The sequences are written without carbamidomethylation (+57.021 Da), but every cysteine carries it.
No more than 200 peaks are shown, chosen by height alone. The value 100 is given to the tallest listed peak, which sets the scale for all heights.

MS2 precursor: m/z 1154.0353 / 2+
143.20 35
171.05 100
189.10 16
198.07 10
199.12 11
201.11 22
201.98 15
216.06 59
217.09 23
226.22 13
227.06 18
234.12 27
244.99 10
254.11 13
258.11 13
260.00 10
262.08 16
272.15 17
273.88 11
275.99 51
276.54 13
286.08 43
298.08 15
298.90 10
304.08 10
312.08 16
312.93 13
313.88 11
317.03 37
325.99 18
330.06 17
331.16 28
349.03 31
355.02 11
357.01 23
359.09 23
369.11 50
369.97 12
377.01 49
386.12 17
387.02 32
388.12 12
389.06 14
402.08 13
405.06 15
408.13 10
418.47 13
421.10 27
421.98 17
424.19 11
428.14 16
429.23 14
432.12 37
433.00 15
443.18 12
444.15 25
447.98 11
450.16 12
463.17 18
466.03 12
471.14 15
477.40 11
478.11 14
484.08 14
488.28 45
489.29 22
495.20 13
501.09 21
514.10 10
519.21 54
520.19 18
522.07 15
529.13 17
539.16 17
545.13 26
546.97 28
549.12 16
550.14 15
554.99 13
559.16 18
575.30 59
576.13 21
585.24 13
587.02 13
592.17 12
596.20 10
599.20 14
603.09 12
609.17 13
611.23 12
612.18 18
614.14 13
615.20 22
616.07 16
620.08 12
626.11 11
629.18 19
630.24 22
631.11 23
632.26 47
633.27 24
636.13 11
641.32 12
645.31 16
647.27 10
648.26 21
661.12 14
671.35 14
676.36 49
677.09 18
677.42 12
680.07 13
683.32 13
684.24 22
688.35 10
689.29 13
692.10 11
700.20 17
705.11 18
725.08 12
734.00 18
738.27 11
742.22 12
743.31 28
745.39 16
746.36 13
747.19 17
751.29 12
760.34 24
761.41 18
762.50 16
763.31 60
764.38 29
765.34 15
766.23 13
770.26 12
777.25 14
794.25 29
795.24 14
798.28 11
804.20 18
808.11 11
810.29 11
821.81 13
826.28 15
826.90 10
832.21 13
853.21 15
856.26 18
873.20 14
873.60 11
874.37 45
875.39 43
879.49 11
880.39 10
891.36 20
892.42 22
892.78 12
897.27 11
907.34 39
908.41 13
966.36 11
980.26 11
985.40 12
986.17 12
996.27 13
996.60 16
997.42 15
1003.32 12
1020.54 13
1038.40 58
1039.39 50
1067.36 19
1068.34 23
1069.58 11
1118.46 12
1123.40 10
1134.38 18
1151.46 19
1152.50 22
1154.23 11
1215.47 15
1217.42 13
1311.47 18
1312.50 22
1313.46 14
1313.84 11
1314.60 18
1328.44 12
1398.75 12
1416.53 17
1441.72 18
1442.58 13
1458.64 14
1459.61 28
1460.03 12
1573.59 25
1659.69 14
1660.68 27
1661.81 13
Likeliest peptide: AVTDCTSNFCLFQSTSKDLL
Confidence: almost certain, 99%
Modified residues: only the fixed ones
Theoretical neutral mass: 2306.0559 Da
Precursor error: +0.1 ppm
Explained intensity: 23%
Backbone bonds with an ion: 12 of 19
Measured neutral mass: 2306.056 Da
Order taken from the database: A1-V2, C5-T6, S7-N8, C10-L11, K17-L20
Peaks accounted for:
a_2 143.20
b_2 171.05
b_3-18 254.11
b_3 272.15
a_4 359.09
b_4-18 369.11
b_4-18 13C 369.97
b_4 387.02
b_4 13C 388.12
y_4 488.28
a_5 519.21
b_5-18 529.13
y_5 575.30
y_5 13C 576.13
b_6-18 630.24
b_6 648.26
y_6 676.36
y_7-18 745.39
y_7 763.31
y_7 13C 764.38
b_8-17 832.21
y_8-17 874.37
y_8 891.36
b_9 996.27
y_9 1038.40
b_12 1416.53
y_12 1458.64
y_14 1659.69

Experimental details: Protein cleavage by trypsin. Fragmentation was done with HCD. Fragments were measured at unit resolution, so match them within 0.5 m/z.